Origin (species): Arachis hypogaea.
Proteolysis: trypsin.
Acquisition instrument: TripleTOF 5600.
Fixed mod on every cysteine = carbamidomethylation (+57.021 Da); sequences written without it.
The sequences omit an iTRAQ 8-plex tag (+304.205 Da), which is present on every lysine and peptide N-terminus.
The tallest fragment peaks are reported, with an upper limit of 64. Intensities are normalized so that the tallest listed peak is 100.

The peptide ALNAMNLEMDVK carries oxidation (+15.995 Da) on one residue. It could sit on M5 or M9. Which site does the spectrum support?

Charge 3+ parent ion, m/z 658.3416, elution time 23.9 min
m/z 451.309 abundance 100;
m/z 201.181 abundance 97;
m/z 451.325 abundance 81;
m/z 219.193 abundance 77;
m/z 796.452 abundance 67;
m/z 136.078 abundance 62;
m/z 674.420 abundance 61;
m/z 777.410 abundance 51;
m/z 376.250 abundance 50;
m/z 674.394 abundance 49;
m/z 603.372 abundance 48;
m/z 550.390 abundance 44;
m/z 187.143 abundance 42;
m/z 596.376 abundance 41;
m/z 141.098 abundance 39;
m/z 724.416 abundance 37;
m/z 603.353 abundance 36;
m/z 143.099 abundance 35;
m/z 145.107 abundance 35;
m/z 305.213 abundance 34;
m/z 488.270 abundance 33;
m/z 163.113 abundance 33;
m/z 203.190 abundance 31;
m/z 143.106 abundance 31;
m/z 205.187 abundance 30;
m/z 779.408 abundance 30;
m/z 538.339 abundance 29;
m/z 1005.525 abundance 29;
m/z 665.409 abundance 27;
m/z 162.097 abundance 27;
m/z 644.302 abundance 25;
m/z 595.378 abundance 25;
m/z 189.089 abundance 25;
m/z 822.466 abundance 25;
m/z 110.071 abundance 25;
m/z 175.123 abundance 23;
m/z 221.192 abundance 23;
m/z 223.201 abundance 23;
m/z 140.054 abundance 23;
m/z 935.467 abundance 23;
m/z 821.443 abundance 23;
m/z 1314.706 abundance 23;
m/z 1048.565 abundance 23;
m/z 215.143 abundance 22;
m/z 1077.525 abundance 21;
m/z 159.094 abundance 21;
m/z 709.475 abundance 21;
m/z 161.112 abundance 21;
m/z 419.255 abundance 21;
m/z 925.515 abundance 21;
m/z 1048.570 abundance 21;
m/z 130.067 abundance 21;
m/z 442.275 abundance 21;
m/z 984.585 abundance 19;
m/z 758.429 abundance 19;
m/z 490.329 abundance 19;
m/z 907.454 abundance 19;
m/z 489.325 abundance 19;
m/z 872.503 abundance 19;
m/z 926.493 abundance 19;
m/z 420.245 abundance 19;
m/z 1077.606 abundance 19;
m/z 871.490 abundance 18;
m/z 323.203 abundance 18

y4 at 796.452, b5 at 821.443 and b6 at 935.467 can be explained by M5 but not by M9. The modification resides on M5; written in full, ALNAM(ox)NLEMDVK.

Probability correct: 0.99
Interpreted peaks:
| m/z | ion |
|---|---|
| 451.325 | y1 |
| 550.390 | y2 |
| 665.409 | y3 |
| 796.452 | y4 |
| 925.515 | y5 |
| 376.250 | b1 |
| 489.325 | b2 |
| 603.372 | b3 |
| 674.420 | b4 |
| 821.443 | b5 |
| 935.467 | b6 |
| 1048.570 | b7 |
| 779.408 | y4-NH3 |
| 907.454 | y5-H2O |
| 871.490 | b6-CH4SO |
| 984.585 | b7-CH4SO |
| 305.213 | intact tag |
| 872.503 | b6-CH4SO iso1 |